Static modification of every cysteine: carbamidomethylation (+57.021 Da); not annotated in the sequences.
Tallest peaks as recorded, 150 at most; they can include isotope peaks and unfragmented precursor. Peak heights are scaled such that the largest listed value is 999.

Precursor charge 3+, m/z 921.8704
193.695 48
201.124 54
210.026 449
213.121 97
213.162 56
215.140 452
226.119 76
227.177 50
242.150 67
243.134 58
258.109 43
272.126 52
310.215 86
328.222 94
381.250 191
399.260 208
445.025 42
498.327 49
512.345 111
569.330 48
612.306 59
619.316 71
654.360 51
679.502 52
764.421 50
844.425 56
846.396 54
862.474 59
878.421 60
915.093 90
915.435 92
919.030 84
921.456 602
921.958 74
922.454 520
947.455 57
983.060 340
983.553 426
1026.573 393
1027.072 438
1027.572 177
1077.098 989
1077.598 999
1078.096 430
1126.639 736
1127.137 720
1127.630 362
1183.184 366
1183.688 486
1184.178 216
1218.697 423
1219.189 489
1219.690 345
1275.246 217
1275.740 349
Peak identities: 862.474 y15 2+; 919.030 y16 2+; 983.060 y18 2+; 1026.573 y19 2+; 1077.098 y20 2+; 1126.639 y21 2+; 1183.184 y22 2+; 1218.697 y23 2+; 1275.246 y24 2+; 215.140 b2; 328.222 b3; 399.260 b4; 512.345 b5; 310.215 b3-H2O; 381.250 b4-H2O; 201.124 internal VT; 213.162 internal LV; 227.177 internal LI; 242.150 internal GAL; 1027.072 y19 2+ isotope; 1027.572 y19 2+ 2nd isotope; 1077.598 y20 2+ isotope; 1078.096 y20 2+ 2nd isotope; 1127.137 y21 2+ isotope; 1127.630 y21 2+ 2nd isotope; 1183.688 y22 2+ isotope; 1219.189 y23 2+ isotope; 1219.690 y23 2+ 2nd isotope; 1275.740 y24 2+ isotope
Top candidate: TLIALVTSGALLAVLGITGYFLMNRR - 90%
Modified residues: none
Intensity explained: 74%
Cleavages seen: 9 of 25
From protein: Hematopoietic progenitor cell antigen CD34 (CD34, P28906)
Organism: Homo sapiens
Residues whose order the peaks leave open: T1-L2, G9-A10, L12-R26

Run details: Species sampled: Homo sapiens. The sample: material: lung tissue; clinical group: adjacent non-malignant lung tissue; method: nanoLC-MS/MS, Q Exactive Plus, data-dependent, label-free. Proteolysis was carried out with trypsin. MS/MS fragmentation: HCD.